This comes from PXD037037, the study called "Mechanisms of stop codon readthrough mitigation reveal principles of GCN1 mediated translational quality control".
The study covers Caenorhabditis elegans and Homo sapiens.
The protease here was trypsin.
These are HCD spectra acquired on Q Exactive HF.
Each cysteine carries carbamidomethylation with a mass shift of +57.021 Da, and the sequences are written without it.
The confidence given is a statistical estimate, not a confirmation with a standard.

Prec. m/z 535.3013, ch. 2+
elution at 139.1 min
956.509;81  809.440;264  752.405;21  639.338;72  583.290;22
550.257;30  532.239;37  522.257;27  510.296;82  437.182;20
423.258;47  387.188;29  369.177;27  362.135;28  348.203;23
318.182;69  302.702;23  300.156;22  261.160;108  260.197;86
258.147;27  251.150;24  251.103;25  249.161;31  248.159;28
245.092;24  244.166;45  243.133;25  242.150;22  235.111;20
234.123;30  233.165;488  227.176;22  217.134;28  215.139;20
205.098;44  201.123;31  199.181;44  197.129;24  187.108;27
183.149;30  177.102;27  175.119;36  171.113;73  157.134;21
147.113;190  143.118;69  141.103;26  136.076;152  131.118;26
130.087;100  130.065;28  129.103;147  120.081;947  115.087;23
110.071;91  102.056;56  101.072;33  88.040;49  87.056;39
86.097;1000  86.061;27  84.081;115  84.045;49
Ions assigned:
* 147.11 = y1
* 260.20 = y2
* 423.26 = y3
* 510.30 = y4
* 639.34 = y5
* 809.44 = y7
* 956.51 = y8
* 261.16 = b2
* 318.18 = b3
* 129.10 = y1-H2O
* 130.09 = y1-NH3
* 233.17 = a2
* 143.12 = internal GI-CO
* 171.11 = internal GI
* 177.10 = internal FG-CO
* 205.10 = internal FG
* 215.14 = internal IE-CO
* 243.13 = internal IE
* 251.10 = internal SY
* 300.16 = internal GIE
* 387.19 = internal GIES
* 84.05 = E-H2O immonium
* 84.08 = K-NH3 immonium
* 86.10 = L/I immonium
* 102.06 = E immonium
* 120.08 = F immonium
* 136.08 = Y immonium
Ranked matches:
- LFGIESYLK (99%)
Mods: none; Error: +2.3 ppm; Share of listed intensity explained: 80%; Cleavages seen: 8 of 8; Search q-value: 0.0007; Protein match: FAD/NAD(P)-binding domain-containing protein (sqrd-1, O62133); Location: 253-261; Protein's organism: Caenorhabditis elegans; Order not fixed by the main ion series: none